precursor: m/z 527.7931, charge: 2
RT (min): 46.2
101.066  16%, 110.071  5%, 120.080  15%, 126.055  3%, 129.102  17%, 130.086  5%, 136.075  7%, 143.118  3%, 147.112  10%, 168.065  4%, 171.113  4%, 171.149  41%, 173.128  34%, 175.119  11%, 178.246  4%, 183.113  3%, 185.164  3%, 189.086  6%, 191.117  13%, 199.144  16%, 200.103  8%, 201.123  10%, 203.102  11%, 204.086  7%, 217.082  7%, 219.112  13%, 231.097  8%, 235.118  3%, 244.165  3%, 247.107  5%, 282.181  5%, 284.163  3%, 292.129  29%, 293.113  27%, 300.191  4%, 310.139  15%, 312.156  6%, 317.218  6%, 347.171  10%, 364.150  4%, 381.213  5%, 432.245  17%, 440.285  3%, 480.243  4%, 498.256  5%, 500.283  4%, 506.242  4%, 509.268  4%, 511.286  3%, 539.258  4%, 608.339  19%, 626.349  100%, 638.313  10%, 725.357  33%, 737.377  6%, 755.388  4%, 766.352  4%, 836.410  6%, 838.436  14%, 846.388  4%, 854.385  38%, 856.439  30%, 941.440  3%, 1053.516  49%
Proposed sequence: VVTEPPN(deam)GLK (0.98)
Calculated mass: 1053.5706 Da; Explained intensity: 37%; Neutral mass: 1053.572 Da; Stretches of unproven order: G8-L9
Annotation: {"129.102": "y1-H2O+", "130.086": "y1-NH3+", "147.112": "y1+", "171.149": "a2+", "199.144": "b2+", "282.181": "b3-H2O+", "300.191": "b3+", "310.139": "PPN(deam) internal", "317.218": "y3+", "432.245": "y4+", "480.243": "PPN(deam)GL internal", "626.349": "y6+", "737.377": "y7-H2O+", "755.388": "y7+", "838.436": "y8-H2O+", "856.439": "y8+"}

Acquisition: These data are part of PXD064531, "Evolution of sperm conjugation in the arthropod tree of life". The sample: organism: Lepyronia quadrangularis; material: spermatostyles (pooled from several males); extract: SDS-PAGE gel slice, in-gel tryptic digest; fraction: gel slice 2. The protein sample was treated with trypsin for digestion. Instrument for these spectra: Orbitrap Fusion Lumos.